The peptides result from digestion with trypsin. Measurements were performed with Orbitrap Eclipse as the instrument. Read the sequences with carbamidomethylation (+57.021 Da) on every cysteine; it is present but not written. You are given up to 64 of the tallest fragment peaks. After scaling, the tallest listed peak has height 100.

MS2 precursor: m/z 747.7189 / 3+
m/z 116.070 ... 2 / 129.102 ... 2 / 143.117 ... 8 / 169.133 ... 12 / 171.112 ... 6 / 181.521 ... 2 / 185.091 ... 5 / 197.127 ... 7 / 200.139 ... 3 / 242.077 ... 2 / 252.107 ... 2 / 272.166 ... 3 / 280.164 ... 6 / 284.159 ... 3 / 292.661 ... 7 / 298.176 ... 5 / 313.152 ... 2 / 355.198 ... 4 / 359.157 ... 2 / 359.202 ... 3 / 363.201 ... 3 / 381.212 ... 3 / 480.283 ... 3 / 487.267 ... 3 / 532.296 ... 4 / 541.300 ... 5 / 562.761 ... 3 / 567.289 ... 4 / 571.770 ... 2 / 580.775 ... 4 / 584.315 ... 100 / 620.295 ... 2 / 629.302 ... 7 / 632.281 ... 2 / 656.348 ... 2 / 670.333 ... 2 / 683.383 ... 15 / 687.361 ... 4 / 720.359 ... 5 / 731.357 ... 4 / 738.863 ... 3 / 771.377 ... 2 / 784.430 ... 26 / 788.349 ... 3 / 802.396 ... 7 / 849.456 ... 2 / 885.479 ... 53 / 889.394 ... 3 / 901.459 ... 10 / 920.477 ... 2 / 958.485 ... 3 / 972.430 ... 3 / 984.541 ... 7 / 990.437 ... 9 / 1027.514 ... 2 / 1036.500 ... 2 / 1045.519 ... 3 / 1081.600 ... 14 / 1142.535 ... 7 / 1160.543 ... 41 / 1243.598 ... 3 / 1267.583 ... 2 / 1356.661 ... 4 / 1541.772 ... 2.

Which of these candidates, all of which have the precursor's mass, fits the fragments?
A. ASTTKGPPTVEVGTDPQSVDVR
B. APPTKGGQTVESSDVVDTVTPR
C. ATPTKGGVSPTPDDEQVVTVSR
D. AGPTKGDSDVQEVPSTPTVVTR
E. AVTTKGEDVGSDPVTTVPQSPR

Option E: AVTTKGEDVGSDPVTTVPQSPR. In terms of matched b and y ions, the counts are 0 for A, 0 for B, 0 for C, 0 for D and 20 for E.

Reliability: 99%
Fragment ions: 143.117 [a2] | 169.133 [int. PV-28] | 171.112 [b2] | 185.091 [int. SP] | 197.127 [int. PV] | 280.164 [int. PVT-18] | 292.661 [y5^2] | 298.176 [int. PVT] | 313.152 [int. PQS] | 355.198 [b4-18] | 359.157 [int. DVGS] | 359.202 [y3] | 487.267 [y4] | 532.296 [y10-18^2] | 541.300 [y10^2] | 567.289 [y5-17] | 571.770 [b12-18^2] | 580.775 [b12^2] | 584.315 [y5] | 620.295 [b13-18^2] | 629.302 [b13^2] | 670.333 [b7-17] | 683.383 [y6] | 687.361 [b7] | 720.359 [b15-18^2] | 771.377 [b16-17^2] | 784.430 [y7] | 802.396 [b8] | 885.479 [y8] | 901.459 [b9] | 958.485 [b10] | 984.541 [y9] | 1027.514 [b11-18] | 1045.519 [b11] | 1081.600 [y10] | 1142.535 [b12-18] | 1160.543 [b12] | 1356.661 [b14]